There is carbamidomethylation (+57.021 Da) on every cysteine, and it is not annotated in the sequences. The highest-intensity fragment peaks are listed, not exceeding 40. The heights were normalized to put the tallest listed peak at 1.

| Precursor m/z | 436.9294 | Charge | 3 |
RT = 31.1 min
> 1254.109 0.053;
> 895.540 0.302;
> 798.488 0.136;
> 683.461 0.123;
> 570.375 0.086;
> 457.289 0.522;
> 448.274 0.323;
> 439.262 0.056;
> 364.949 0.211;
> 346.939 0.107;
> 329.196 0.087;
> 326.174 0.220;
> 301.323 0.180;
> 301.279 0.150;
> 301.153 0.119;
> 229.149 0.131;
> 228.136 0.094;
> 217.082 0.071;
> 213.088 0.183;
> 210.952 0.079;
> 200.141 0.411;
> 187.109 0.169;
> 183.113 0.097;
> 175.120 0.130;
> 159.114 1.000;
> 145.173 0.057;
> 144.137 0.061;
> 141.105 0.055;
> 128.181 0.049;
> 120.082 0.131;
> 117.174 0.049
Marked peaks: 457.29 is y4 | 229.15 is y4²⁺ | 570.38 is y5 | 683.46 is y6 | 798.49 is y7 | 895.54 is y8 | 448.27 is y8²⁺ | 187.11 is b2 | 301.15 is b3 | 159.11 is a2 | 200.14 is internal NI-CO | 213.09 is internal PD | 228.14 is internal NI | 326.17 is internal IPD
Best match: SVNIPDLLPGRK
Probability correct: 0.99
Molecular formula: C58H101N17O17
Mass error: +7.8 ppm
Share of listed intensity explained: 70%
Backbone bonds with an ion: 7 of 11
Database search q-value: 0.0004
Organism: Homo sapiens
Observed mass: 1307.766 Da

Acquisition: The sample originates from Homo sapiens. An ex vivo human osteochondral explant model of post-traumatic osteoarthritis was used to study how injury plus inflammatory cytokines, with or without dexamethasone, affect cartilage and bone catabolism, and to find biomarkers of disease and drug response. Explants from several donors were left untreated, given dexamethasone, injured and exposed to TNF-alpha/IL-6/sIL-6R, or injured plus cytokines plus dexamethasone for 21 days. Pooled culture medium and cartilage tissue were analysed by label-free proteomics. Sample conditions: material: explant culture medium; clinical group: normal (Collins grade 0-1); treatment: mechanical injury + TNF-alpha/IL-6/sIL-6R; dose: 60% strain impact; 25 ng/mL TNF-alpha + 50 ng/mL IL-6 + 250 ng/mL sIL-6R; time: pooled medium days 3-21; medium: low-glucose phenol red-free DMEM. For digestion, trypsin was used. The spectra come from Q Exactive HF-X, and fragmentation was by HCD.